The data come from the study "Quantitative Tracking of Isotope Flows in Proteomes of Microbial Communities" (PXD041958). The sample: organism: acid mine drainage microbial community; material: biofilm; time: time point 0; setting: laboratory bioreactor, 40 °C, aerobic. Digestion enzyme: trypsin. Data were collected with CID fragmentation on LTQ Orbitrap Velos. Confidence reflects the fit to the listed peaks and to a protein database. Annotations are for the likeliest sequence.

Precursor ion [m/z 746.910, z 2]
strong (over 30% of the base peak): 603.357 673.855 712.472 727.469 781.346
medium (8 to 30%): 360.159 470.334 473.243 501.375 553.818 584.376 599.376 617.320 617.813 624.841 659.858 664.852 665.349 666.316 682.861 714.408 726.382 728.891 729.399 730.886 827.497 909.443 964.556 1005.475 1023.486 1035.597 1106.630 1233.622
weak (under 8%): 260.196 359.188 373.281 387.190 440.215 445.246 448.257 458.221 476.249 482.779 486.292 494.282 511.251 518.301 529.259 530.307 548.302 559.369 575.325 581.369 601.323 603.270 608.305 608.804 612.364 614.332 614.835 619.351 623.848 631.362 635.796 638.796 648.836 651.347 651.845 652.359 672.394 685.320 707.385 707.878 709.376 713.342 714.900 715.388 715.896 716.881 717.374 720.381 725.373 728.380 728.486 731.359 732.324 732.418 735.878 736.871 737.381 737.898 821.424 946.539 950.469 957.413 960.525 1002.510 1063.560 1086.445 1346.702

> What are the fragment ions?
260.196	y2 +LK
373.281	y3 +L
470.334	y4 +P
584.376	y5 +N
712.472	y6 +K
827.497	y7 +D
964.556	y8 +H
482.779	y8++
1035.597	y9 +A
518.301	y9++
1106.630	y10 +A
553.818	y10++
603.357	y11++ +V
387.190	b4
458.221	b5 +A
529.259	b6 +A
666.316	b7 +H
781.346	b8 +D
909.443	b9 +K
1023.486	b10 +N
1233.622	b12 +PL
617.320	b12++
1346.702	b13 +L
673.855	b13++
946.539	y8-H2O
652.359	y12-NH3++
440.215	b5-H2O
511.251	b6-H2O
1005.475	b10-H2O
608.305	b12-H2O++
608.804	b12-NH3++
664.852	b13-H2O++
665.349	b13-NH3++
737.898	precursor-H2O++

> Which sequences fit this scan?
ATDVAAHDKNPLLK - 99%

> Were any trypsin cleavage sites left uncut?
Missed cleavage count: 1; located after K9.